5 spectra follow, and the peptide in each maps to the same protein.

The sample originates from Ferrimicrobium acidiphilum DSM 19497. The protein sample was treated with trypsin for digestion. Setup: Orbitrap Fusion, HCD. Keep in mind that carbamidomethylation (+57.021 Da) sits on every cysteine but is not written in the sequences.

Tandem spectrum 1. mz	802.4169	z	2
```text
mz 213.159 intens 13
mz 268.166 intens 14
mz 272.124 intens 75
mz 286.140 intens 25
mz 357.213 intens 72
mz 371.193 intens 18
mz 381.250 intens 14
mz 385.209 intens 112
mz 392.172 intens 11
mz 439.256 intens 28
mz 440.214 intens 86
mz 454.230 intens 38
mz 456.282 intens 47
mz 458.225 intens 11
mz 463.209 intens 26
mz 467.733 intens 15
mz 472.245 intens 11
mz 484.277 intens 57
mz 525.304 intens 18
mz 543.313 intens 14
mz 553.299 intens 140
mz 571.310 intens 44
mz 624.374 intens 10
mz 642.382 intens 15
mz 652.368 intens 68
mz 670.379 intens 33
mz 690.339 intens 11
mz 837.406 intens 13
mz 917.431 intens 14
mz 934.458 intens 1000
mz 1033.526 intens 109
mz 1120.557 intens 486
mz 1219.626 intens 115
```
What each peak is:
ion	m/z
y3	392.172
y4	463.209
y6	690.339
y7	837.406
y8	934.458
y8 2+	467.733
y9	1033.526
y10	1120.557
y11	1219.626
b3	272.124
b4	385.209
b5	484.277
b6	571.310
b7	670.379
y8-NH3	917.431
b6-H2O	553.299
b7-H2O	652.368
a4	357.213
a5	456.282
a6	543.313
a7	642.382
internal LV	213.159
internal GDL	286.140
Leading candidate: VGDLVSVPFNIACGR, very strong, 99%

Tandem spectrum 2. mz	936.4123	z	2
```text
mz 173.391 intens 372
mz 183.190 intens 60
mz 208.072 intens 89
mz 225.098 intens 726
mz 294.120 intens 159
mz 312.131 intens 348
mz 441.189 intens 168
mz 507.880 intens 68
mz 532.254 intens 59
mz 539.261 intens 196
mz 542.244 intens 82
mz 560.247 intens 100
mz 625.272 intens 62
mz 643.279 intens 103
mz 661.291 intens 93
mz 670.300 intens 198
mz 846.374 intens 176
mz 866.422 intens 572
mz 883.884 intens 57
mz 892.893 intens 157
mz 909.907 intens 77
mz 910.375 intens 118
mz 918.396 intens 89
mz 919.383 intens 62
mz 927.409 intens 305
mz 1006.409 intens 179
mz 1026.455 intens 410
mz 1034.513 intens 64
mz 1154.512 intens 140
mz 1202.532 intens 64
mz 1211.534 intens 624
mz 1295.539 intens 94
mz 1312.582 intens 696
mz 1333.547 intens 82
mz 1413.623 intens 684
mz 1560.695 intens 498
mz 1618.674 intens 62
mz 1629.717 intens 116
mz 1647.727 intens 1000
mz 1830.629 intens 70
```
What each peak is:
ion	m/z
y4	539.261
y5	670.300
y7	866.422
y8	1026.455
y9	1154.512
y10	1211.534
y11	1312.582
y12	1413.623
y13	1560.695
y14	1647.727
y15 2+	892.893
b2	225.098
b3	312.131
b5	560.247
b6	661.291
b8	846.374
b9	1006.409
b11	1202.532
y11-NH3	1295.539
y14-H2O	1629.717
y15-H2O 2+	883.884
b3-H2O	294.120
b4-H2O	441.189
b5-H2O	542.244
b6-H2O	643.279
a5	532.254
precursor-H2O 2+	927.409
Leading candidate: SHSFTTGQCPVMSYNR, very strong, 99%

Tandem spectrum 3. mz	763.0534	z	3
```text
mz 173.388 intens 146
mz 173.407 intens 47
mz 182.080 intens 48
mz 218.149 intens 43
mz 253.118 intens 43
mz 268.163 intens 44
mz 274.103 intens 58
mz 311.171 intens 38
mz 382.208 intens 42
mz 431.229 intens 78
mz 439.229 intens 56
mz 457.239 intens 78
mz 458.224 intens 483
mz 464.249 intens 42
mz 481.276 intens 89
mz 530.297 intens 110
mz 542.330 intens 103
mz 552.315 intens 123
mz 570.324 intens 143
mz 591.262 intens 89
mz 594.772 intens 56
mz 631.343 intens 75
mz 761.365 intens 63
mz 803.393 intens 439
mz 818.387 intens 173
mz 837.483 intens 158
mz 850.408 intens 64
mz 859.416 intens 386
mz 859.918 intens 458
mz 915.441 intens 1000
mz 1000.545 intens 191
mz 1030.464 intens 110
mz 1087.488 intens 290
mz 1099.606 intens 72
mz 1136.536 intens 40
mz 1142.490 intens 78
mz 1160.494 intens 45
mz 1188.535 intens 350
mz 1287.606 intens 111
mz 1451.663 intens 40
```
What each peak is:
ion	m/z
y2	218.149
y5	591.262
y7	761.365
y8	818.387
y9	915.441
y9 2+	458.224
y10	1030.464
y11	1087.488
y12	1188.535
y12 2+	594.772
y13	1287.606
y17 2+	859.416
b6	457.239
b7	570.324
b10	837.483
b11	1000.545
b12	1099.606
y17-H2O 2+	850.408
b5-H2O	382.208
b6-H2O	439.229
b7-H2O	552.315
a7	542.330
internal GIP	268.163
internal TGD	274.103
internal PGLY	431.229
internal PGLYV	530.297
internal PGLYVT	631.343
y17 2+ isotope	859.918
Leading candidate: AGASLGIPGLYVTGDPGGIDEEAK, very strong, 99%

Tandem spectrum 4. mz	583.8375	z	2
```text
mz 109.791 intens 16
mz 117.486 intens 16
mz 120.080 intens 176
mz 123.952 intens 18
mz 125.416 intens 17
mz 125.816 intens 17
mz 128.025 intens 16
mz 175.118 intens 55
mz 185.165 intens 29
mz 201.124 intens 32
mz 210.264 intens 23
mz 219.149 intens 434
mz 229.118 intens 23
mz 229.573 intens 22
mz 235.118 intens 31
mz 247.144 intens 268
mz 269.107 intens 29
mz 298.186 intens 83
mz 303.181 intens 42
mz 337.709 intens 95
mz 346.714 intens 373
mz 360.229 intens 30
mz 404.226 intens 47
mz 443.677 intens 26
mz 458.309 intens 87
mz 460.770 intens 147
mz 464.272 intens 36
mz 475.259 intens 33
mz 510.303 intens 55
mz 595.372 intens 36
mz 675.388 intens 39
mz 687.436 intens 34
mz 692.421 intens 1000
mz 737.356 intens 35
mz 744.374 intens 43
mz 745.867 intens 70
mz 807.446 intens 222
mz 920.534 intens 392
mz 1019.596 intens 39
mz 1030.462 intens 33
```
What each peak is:
ion	m/z
y1	175.118
y4	458.309
y5	595.372
y5 2+	298.186
y6	692.421
y6 2+	346.714
y7	807.446
y7 2+	404.226
y8	920.534
y8 2+	460.770
y9	1019.596
y9 2+	510.303
b2	247.144
b3	360.229
b4	475.259
y6-NH3	675.388
a2	219.149
internal LD-CO	201.124
internal LD	229.118
internal PH	235.118
immonium F	120.080
Leading candidate: FVLDPHGLLR, very strong, 99%

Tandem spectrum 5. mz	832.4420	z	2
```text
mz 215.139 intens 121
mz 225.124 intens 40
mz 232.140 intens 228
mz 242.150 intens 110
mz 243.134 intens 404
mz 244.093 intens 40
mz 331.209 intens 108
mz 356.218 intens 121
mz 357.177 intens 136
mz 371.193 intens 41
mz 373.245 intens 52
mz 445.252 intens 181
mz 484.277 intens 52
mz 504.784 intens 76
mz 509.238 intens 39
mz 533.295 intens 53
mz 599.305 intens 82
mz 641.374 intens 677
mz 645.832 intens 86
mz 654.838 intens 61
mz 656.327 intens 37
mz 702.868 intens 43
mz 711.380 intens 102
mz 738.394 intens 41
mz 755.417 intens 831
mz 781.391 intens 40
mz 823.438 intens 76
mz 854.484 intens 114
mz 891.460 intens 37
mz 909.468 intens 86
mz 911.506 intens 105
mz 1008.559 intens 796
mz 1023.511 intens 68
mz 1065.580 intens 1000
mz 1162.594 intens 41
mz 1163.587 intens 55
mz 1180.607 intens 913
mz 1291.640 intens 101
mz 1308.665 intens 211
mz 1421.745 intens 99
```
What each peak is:
ion	m/z
y2	232.140
y3	331.209
y4	445.252
y6	641.374
y7	755.417
y8	854.484
y9	911.506
y10	1008.559
y10 2+	504.784
y11	1065.580
y11 2+	533.295
y12	1180.607
y13	1308.665
y13 2+	654.838
y14	1421.745
y14 2+	711.380
b2	243.134
b3	356.218
b4	484.277
b5	599.305
b6	656.327
b9	909.468
b10	1023.511
y7-NH3	738.394
y12-H2O	1162.594
y12-NH3	1163.587
y13-NH3	1291.640
y13-H2O 2+	645.832
y14-NH3 2+	702.868
b2-H2O	225.124
b9-H2O	891.460
a2	215.139
precursor-H2O 2+	823.438
internal LQ	242.150
internal QD	244.093
internal LQD	357.177
internal ELQ	371.193
Leading candidate: LELQDGPGVNPVNVGR, very strong, 99%

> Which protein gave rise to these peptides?
Glutathione-independent formaldehyde dehydrogenase (fdhA, A0A0D8FW21).

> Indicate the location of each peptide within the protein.
LELQDGPGVNPVNVGR (25-40), VGDLVSVPFNIACGR (95-109), AGASLGIPGLYVTGDPGGIDEEAK (300-323), SHSFTTGQCPVMSYNR (338-353), FVLDPHGLLR (395-404).

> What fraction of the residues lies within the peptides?
20% (81 of 405 residues).